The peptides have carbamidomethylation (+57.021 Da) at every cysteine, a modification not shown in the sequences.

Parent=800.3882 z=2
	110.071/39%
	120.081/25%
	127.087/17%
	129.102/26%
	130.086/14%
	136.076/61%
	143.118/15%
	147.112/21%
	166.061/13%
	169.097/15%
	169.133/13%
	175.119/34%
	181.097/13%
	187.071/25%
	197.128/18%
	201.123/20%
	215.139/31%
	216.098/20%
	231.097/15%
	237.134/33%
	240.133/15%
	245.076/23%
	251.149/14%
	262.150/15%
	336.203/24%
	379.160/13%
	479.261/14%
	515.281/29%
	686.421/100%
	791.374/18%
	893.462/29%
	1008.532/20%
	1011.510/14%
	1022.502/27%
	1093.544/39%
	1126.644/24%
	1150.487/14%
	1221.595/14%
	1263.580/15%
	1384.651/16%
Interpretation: QSYQAEGWQVFTR, probability 0.90
Formula: C72H102N20O22
Mass error: +8.8 ppm
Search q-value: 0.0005
Measured neutral mass: 1598.762 Da
Order not shown by the fragments: Q1-S2, G7-T12
Annotation:
y1 +R 175.119
y7 893.462
y8 +E 1022.502
y9 +A 1093.544
y10 +Q 1221.595
y11 +Y 1384.651
b2 +QS 216.098
b3 +Y 379.160
prec-H2O++ 791.374
imm. F 120.081
imm. Y 136.076

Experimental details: The origin of the sample is Mus musculus. Conditions of this sample: genotype: wild type. Peptides were produced with trypsin as the protease. Precursors were fragmented using HCD; instrument: Q Exactive Plus.